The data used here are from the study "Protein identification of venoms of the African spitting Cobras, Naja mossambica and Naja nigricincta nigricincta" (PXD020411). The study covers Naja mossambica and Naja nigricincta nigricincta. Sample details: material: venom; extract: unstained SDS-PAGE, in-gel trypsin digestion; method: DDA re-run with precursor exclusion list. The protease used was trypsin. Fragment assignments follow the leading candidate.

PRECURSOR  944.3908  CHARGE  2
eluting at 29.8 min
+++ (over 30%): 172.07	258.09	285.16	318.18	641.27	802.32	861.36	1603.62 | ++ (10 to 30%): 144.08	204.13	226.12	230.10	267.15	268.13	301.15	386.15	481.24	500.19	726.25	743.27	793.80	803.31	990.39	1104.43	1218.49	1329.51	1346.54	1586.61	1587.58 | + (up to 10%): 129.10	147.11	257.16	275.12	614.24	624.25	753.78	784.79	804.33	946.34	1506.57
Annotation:
- 147.11: y1 +K
- 204.13: y2 +G
- 318.18: y3 +N
- 481.24: y4 +Y
- 641.27: y5 +C[+57.0215]
- 804.33: y6 +Y
- 861.36: y7 +G
- 990.39: y8 +Q[+0.9840]
- 1104.43: y9 +N
- 1218.49: y10 +N
- 1346.54: y11 +Q
- 1506.57: y12 +C[+57.0215]
- 753.78: y12²⁺
- 1603.62: y13 +P
- 802.32: y13²⁺
- 172.07: b2 +NG
- 285.16: b3 +L
- 129.10: y1-H2O
- 301.15: y3-NH3
- 624.25: y5-NH3
- 1329.51: y11-NH3
- 1586.61: y13-NH3
- 793.80: y13-NH3²⁺
- 267.15: b3-H2O
- 268.13: b3-NH3
- 144.08: a2
- 257.16: a3
- 230.10: internal-PC[+57.0215]-CO
- 258.09: internal-PC[+57.0215]
- 386.15: internal-PC[+57.0215]Q
- 500.19: internal-PC[+57.0215]QN
- 614.24: internal-PC[+57.0215]QNN
- 743.27: internal-PC[+57.0215]QNNQ[+0.9840]
Best candidate: NGLPC[+57.0215]QNNQ[+0.9840]GYC[+57.0215]YNGK (fairly high, 90%); alternatively NGLPC[+57.0215]QNN[+0.9840]QGYC[+57.0215]YNGK (very low, 10%)
Modifications: carbamidomethylation on C5, deamidation on Q9 and carbamidomethylation on C12
Monoisotopic mass: 1886.7676 Da
Precursor mass error: -0.3 ppm
Intensity explained: 92%
Bonds covered: 14 of 15
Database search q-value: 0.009
Measured neutral mass: 1886.767 Da